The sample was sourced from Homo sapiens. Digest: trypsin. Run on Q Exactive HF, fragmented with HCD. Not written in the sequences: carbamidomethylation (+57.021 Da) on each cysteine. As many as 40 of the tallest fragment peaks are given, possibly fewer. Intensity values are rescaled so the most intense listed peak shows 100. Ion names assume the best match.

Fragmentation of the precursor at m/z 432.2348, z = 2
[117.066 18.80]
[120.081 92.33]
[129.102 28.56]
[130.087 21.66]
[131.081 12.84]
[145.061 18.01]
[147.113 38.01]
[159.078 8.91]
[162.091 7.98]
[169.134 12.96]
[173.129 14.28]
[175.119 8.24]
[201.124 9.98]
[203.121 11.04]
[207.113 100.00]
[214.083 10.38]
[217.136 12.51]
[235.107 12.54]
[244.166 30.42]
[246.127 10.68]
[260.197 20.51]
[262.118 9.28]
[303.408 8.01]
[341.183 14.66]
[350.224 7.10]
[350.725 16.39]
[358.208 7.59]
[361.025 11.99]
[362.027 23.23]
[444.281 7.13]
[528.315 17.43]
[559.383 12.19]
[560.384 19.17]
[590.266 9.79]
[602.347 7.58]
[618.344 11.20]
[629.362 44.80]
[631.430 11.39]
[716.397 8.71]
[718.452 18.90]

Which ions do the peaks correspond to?
- 120.081: Imm-F
- 129.102: y1-H2O
- 130.087: y1-NH3
- 147.113: y1
- 262.118: b2
- 602.347: y5
- 716.397: y6

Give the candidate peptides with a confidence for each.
{"FNVQVEK": "fairly high"}

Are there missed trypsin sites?
No, none.

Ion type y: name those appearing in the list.
y1, y5 and y6.